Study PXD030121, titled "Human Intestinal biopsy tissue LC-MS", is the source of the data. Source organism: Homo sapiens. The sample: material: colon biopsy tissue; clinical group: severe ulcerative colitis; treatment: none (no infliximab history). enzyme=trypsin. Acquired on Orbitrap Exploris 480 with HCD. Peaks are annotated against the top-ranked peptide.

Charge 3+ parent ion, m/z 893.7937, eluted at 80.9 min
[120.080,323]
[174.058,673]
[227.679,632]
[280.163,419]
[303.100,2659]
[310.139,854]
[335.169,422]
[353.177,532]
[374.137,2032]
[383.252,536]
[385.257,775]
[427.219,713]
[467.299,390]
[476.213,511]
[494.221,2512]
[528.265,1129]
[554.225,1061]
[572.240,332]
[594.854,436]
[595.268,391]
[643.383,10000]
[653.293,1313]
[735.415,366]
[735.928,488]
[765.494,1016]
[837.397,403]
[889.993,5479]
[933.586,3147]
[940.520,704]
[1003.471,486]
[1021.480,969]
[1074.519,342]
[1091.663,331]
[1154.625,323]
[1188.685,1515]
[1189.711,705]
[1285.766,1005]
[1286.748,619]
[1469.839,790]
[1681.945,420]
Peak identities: 643.383 (y13^2), 889.993 (y18^2), 933.586 (y9), 303.100 (b2), 494.221 (PPDPS internal), 374.137 (b3), 653.293 (b6-18), 528.265 (PTVET internal), 554.225 (b5-18), 765.494 (y7), 1285.766 (y13), 310.139 (PPD internal), 1469.839 (y15), 385.257 (y3), 427.219 (PTVE internal), 940.520 (y19^2), 174.058 (b1), 383.252 (y7^2), 594.854 (y12^2), 1681.945 (y17), 467.299 (y9^2), 735.415 (y15^2), 572.240 (b5), 1091.663 (y11)
Ranked matches:
1. (+42.01)-MEAPTVETPPDPSPPSAPAPALVPLR	0.99
Mods: acetylation on the N-terminus
Molecular formula: C120H191N29O38S
Calculated mass: 2678.3626 Da
Mass error: -1.2 ppm
Bonds covered: 14 of 25
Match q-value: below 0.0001
Taxon: Homo sapiens
Neutral mass: 2678.359 Da
Residues the ladder does not order: P4-T5, V6-E7, P10-D11, P12-S13, S16-A17, P18-A19, P20-V23, P24-R26